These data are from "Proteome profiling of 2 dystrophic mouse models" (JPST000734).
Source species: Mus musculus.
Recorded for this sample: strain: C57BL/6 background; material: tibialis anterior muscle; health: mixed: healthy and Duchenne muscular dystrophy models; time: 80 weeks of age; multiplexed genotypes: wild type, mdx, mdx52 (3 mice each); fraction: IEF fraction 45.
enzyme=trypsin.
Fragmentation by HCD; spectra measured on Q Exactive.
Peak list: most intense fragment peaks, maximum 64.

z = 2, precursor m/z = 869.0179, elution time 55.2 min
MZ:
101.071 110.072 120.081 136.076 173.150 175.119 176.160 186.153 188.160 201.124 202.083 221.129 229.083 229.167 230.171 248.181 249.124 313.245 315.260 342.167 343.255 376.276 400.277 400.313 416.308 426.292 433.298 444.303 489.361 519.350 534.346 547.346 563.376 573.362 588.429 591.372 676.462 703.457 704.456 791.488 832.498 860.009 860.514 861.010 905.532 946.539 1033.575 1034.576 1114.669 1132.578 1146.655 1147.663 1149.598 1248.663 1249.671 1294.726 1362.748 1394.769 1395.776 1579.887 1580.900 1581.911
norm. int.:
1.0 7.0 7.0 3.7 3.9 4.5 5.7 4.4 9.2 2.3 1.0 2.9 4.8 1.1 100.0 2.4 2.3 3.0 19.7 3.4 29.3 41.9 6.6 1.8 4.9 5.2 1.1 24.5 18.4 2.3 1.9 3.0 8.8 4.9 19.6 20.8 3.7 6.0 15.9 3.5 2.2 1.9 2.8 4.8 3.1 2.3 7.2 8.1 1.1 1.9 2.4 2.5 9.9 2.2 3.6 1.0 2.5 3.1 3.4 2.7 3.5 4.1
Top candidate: [TMT6plex]-LTFLSNEDVLK[TMT6plex]
Estimated probability: 99%
Modifications: a TMT 6/10/11-plex tag on the N-terminus and a TMT 6/10/11-plex tag on K11; Molecular formula: C74[13C]8H135N15[15N]2O23; Calculated monoisotopic mass: 1736.0126 Da; Error: +5.0 ppm; Explained intensity: 82%; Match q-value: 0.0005; Source protein: Cardiomyopathy-associated protein 5 (Cmya5, Q70KF4); Protein positions: 2063-2073; Stretches of unproven order: none
What each peak is:
y1: 376.276
y2: 489.361
y3: 588.429
y4: 703.457
y5: 832.498
y6: 946.539
y7: 1033.575
y8: 1146.655
y10: 1394.769
b1: 343.255
b2: 444.303
b3: 591.372
b4: 704.456
b5: 791.488
b6: 905.532
b7: 1034.576
b8: 1149.598
b9: 1248.663
b2-18: 426.292
b3-18: 573.362
b8-17: 1132.578
a1: 315.260
a2: 416.308
a3: 563.376
a4: 676.462
precursor-18(2+): 860.009
int(LS): 201.124
int(SN): 202.083
int(TF-28): 221.129
int(TF): 249.124
imm(F): 120.081
intact tag: 230.171
precursor-18(2+)+i: 860.514
precursor-18(2+)+2i: 861.010
y8+i: 1147.663
y10+i: 1395.776